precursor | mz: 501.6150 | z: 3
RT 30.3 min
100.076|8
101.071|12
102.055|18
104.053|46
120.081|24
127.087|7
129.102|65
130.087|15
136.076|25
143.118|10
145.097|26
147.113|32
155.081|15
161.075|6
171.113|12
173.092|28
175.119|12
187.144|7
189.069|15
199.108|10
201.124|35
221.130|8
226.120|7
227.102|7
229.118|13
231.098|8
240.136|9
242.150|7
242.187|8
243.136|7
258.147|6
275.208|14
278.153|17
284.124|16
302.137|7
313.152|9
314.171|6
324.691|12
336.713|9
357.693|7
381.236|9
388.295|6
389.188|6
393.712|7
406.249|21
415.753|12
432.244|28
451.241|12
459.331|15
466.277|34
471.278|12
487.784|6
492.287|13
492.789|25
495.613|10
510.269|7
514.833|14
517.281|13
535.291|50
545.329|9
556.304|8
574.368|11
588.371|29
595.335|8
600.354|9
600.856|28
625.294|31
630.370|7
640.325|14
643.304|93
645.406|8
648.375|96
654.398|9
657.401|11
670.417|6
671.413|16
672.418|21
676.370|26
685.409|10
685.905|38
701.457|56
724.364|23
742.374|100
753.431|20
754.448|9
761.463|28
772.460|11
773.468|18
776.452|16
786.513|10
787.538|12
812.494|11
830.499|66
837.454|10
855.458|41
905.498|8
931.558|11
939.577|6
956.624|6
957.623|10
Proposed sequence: EERLDVLLEKMK
Reliability: very high
PTMs: none | Elemental formula: C65H115N17O21S | Calculated mass: 1501.8174 Da | Explained intensity: 41%
Fragment annotation: 102.055: a1; 104.053: imm(M); 129.102: y1-H2O; 130.087: y1-NH3; 147.113: y1; 231.098: a2; 278.153: y2; 313.152: b5-H2O++; 324.691: y5++; 381.236: y6++; 389.188: internal EKM; 406.249: y3; 495.613: precursor-H2O+++; 510.269: b4-H2O; 517.281: y4-H2O; 535.291: y4; 625.294: b5-H2O; 630.370: y5-H2O; 643.304: b5; 648.375: y5; 724.364: b6-H2O; 742.374: b6; 761.463: y6; 837.454: b7-H2O; 855.458: b7

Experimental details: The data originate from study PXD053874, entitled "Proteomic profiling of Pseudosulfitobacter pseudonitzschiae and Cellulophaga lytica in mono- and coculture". The study's record names Cellulophaga lytica and Pseudosulfitobacter pseudonitzschiae. Recorded for this sample: material: cells from agar colonies; medium: RMAR agar (1.2% agar). The proteins were cleaved with trypsin. Recorded with HCD fragmentation (instrument: Orbitrap Exploris 480).